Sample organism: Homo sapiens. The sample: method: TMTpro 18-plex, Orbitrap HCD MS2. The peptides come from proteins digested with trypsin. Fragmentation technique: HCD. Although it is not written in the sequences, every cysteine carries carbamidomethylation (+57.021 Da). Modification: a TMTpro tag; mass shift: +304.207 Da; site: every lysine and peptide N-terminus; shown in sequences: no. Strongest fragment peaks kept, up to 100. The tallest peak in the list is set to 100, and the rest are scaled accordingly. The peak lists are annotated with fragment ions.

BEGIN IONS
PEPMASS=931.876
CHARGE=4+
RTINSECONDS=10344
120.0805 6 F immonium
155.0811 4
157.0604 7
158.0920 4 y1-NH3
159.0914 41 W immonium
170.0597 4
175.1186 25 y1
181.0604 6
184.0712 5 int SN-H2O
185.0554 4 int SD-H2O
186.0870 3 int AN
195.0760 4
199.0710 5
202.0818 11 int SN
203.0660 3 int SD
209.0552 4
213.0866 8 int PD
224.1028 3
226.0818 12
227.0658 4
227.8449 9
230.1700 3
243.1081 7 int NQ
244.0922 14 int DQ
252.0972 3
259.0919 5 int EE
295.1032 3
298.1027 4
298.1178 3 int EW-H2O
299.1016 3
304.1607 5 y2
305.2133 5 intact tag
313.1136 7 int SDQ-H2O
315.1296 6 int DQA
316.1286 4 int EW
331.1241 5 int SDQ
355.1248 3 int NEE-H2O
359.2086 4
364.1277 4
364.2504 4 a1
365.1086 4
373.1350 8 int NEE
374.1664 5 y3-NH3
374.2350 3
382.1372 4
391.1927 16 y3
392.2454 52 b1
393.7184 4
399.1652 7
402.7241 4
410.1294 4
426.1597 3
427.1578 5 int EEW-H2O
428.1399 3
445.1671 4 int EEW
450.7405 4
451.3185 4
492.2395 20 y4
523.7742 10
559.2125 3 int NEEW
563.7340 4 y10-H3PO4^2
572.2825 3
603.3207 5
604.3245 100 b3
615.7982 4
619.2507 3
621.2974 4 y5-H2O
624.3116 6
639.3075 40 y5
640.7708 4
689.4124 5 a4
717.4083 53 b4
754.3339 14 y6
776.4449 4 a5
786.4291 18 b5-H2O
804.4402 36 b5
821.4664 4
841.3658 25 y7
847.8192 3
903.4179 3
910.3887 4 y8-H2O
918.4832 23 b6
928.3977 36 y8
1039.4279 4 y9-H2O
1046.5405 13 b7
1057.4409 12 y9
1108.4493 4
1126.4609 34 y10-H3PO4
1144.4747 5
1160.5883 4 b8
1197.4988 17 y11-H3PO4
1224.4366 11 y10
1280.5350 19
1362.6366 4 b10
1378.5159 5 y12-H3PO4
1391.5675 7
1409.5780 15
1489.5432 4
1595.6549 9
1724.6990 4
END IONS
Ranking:
1) SPDLSNQNSDQANEEWET(+79.97)AS(+79.97)ESSDFTSER (almost certain)
Mods: phosphorylation on T18 and phosphorylation on S20 | Chemical formula: C139[13C]7H221N39[15N]2O69P2 | Monoisotopic mass: 3723.4696 Da | Cleavages seen: 18 of 28 | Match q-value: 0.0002 | Protein: Protein PRRC2A (PRRC2A, P48634) | Taxon: Homo sapiens | Neutral mass: 3723.475 Da